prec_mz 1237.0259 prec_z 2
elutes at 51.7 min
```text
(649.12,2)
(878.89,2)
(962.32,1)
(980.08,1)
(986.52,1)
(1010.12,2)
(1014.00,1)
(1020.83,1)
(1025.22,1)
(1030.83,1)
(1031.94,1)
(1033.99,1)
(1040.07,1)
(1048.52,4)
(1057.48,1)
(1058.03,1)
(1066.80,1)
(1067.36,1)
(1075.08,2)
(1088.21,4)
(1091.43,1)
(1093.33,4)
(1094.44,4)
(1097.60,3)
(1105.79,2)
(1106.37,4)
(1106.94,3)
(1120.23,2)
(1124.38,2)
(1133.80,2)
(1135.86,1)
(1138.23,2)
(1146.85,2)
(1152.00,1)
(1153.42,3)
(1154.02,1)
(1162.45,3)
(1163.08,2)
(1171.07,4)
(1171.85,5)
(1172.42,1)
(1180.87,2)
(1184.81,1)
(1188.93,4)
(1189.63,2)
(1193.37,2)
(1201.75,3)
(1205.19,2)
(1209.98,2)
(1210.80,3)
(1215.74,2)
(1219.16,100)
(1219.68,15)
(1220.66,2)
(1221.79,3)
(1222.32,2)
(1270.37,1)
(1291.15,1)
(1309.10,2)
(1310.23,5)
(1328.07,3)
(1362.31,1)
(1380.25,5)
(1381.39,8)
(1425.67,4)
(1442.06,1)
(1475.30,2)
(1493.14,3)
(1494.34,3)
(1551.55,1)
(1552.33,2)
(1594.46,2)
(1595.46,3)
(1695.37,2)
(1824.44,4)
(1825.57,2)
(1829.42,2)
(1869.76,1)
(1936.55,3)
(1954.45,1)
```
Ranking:
1) NFGTEDEEELSELTTEEAADML (fairly high)
Mods: none
Formula: C102H157N23O46S
Calculated mass: 2472.0374 Da
Precursor error: -0.1 ppm
Matched intensity: 8%
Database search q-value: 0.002
Species: Halobacterium salinarum
Observed mass: 2472.037 Da
Specificity: one end was not made by the enzyme
Annotation: 649.12 = y(6), 1093.33 = y(10), 1380.25 = b(12), 1594.46 = b(14), 1824.44 = b(16), 1825.57 = b(16) iso1, 1936.55 = b(17)-NH3

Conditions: The study covers Halobacterium salinarum and Homo sapiens. Experimental condition: strain: NRC-1; material: gas vesicle-depleted cell lysate; medium: complex Halobacterium medium with trace metals (CM+). Protease for the digest: trypsin. For these measurements the instrument was LTQ Orbitrap and fragmentation was done by CID. Expect fragment mass errors of up to 0.5 m/z.